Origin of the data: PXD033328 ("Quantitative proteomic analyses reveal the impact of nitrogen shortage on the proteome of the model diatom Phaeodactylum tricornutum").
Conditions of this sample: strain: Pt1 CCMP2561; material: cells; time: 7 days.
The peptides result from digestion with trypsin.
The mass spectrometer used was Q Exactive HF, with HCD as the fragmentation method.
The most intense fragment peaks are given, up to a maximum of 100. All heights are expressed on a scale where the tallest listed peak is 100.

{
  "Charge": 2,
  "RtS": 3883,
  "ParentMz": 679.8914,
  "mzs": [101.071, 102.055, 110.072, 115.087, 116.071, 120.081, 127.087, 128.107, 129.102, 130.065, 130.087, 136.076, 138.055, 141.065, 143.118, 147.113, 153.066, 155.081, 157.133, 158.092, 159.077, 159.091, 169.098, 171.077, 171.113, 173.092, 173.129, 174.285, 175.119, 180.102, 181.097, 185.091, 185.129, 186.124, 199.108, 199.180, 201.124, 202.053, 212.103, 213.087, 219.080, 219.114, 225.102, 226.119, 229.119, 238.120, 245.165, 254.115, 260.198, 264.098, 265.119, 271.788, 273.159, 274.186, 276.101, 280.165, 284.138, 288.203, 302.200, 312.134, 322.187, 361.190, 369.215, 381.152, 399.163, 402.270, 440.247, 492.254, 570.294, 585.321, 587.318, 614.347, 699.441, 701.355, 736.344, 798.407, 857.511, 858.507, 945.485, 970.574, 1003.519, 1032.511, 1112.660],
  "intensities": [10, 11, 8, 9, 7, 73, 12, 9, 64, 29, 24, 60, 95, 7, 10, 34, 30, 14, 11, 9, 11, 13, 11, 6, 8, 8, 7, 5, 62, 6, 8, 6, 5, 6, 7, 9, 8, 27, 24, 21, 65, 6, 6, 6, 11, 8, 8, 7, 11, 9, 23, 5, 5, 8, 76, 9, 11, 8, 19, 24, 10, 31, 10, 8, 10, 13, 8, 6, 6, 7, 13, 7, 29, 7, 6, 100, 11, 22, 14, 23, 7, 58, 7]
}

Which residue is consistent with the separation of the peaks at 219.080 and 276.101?
The gap is 57.021, which matches glycine (G), residue mass 57.021.

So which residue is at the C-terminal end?
K, lysine.

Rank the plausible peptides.
AM[+15.9949]GLLGTPTVAALK
How sure: 99%
Could also be: none close

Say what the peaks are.
y(1) +K = 147.113 | y(2) +L = 260.198 | y(4) +AA = 402.270 | y(7) +PTV = 699.441 | y(9) +GT = 857.511 | b(2) +AM[+15.9949] = 219.080 | b(3) +G = 276.101 | y(1)-H2O = 129.102 | y(1)-NH3 = 130.087 | b(2)-CH4SO = 155.081 | b(3)-CH4SO = 212.103

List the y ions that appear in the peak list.
y1, y2, y4, y7 and y9.

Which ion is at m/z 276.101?
At m/z 276.101 the ion is b(3), which denotes the first 3 residues (AMG), charge 1+.

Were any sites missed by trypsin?
None.

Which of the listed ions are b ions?
b2 and b3.